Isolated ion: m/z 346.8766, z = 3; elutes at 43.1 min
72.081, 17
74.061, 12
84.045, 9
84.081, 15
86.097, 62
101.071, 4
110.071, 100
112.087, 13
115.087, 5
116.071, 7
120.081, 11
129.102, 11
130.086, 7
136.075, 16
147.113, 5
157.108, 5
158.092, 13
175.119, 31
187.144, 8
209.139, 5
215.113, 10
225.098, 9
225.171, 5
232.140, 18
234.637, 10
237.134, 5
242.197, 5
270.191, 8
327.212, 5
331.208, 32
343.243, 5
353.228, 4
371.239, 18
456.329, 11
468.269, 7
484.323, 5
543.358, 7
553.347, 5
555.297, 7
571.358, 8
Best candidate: RITISHVGR
Confidence in the match: firm
Other contenders: none in contention
Elemental formula: C44H79N17O12
Monoisotopic mass: 1037.6094 Da
Precursor mass error: -1.4 ppm
From protein: Myosin-binding protein C, fast-type (Mybpc2, Q5XKE0)
Protein positions: 478-486
Neutral mass: 1037.608 Da
Marked peaks: 175.119 is y1, 232.140 is y2, 331.208 is y3, 468.269 is y4, 234.637 is y4²⁺, 555.297 is y5, 270.191 is b2, 371.239 is b3, 484.323 is b4, 571.358 is b5, 157.108 is y1-H2O, 158.092 is y1-NH3, 215.113 is y2-NH3, 353.228 is b3-H2O, 553.347 is b5-H2O, 242.197 is a2, 343.243 is a3, 456.329 is a4, 543.358 is a5, 209.139 is internal HV-CO, 225.098 is internal SH, 237.134 is internal HV, 72.081 is V immonium, 74.061 is T immonium, 86.097 is L/I immonium, 110.071 is H immonium, 112.087 is R-NH3 immonium

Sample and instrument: The sample analysed here came from Mus musculus. The proteins had been digested by trypsin. The spectra come from Q Exactive HF, and fragmentation was by HCD.